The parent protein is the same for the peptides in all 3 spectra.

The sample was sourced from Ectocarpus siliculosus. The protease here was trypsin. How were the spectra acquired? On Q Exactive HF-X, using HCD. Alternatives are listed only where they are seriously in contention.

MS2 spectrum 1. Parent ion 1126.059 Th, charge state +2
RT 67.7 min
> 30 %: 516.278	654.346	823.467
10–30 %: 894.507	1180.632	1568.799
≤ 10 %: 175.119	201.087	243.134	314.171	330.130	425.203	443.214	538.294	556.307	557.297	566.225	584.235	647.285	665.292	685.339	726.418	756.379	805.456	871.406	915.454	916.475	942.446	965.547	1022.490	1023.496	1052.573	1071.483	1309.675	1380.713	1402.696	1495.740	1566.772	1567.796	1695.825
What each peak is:
| m/z | ion |
|---|---|
| 516.278 | y6 |
| 726.418 | y8 +PL |
| 823.467 | y9 +P |
| 894.507 | y10 +A |
| 965.547 | y11 +A |
| 1052.573 | y12 +S |
| 1180.632 | y14 +GA |
| 1309.675 | y15 +E |
| 1380.713 | y16 +A |
| 1495.740 | y17 +D |
| 1566.772 | y18 +A |
| 1695.825 | y19 +E |
| 201.087 | b2 +EA |
| 330.130 | b3 +E |
| 443.214 | b4 +L |
| 685.339 | b6 +LE |
| 756.379 | b7 +A |
| 871.406 | b8 +D |
| 942.446 | b9 +A |
| 1071.483 | b10 +E |
| 805.456 | y9-H2O |
| 425.203 | b4-H2O |
| 243.134 | internal-EL |
| 314.171 | internal-AEL |
Putative peptide: EAELLEADAEGASAAPPLPGGGTK (confident, 99%)

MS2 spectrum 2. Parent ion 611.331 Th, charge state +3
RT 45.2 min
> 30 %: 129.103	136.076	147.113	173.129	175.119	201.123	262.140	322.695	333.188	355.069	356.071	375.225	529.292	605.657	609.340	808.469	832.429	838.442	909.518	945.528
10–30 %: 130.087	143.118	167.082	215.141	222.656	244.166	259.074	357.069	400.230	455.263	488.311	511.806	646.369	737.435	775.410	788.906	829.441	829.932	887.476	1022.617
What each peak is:
| m/z | ion |
|---|---|
| 175.119 | y1 +R |
| 222.656 | y3++ +LR |
| 322.695 | y5++ +AE |
| 887.476 | y7 +NE |
| 529.292 | y9++ +GI |
| 788.906 | y14++ |
| 838.442 | y15++ +V |
| 646.369 | b6 |
| 775.410 | b7 +E |
| 832.429 | b8 +G |
| 945.528 | b9 +I |
| 829.441 | b15++ |
| 829.932 | y15-NH3++ |
| 605.657 | precursor-NH3+++ |
Putative peptide: RVFGSVEGINEAELRR (confident, 99%)
Probably mixed in: SLLTAKAYSLR, charge 2, m/z 611.86; its peaks: b2 201.123, y5 609.340, y6 737.435, y7 808.469, y8 909.518

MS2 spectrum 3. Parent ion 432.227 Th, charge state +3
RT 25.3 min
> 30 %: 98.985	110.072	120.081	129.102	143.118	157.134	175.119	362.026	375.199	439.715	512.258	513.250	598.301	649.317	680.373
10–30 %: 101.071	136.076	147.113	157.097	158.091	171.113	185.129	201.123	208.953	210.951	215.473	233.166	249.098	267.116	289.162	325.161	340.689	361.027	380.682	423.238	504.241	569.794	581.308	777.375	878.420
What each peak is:
| m/z | ion |
|---|---|
| 175.119 | y1 +R |
| 375.199 | y3 +AE |
| 512.258 | y4 +H |
| 649.317 | y5 +H |
| 325.161 | y5++ |
| 777.375 | y6 +Q |
| 878.420 | y7 +T |
| 439.715 | y7++ |
| 513.250 | y8++ +F |
| 569.794 | y9++ +L |
| 598.301 | y10++ +G |
| 157.097 | b2 +VG |
| 158.091 | y1-NH3 |
| 380.682 | y6-NH3++ |
| 504.241 | y8-H2O++ |
| 129.102 | a2 |
| 143.118 | internal-GL-CO |
| 171.113 | internal-GL |
| 101.071 | Imm-Q |
| 110.072 | Imm-H |
| 120.081 | Imm-F |
Putative peptide: VGLFTQHHAER (confident, 99%)

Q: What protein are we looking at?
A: ABC transporter domain-containing protein (Esi_0042_0065, D7G0X5).

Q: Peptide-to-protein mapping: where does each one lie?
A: EAELLEADAEGASAAPPLPGGGTK (130-153), VGLFTQHHAER (540-550), RVFGSVEGINEAELRR (563-578).

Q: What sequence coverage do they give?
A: 7% (51 of 720 residues).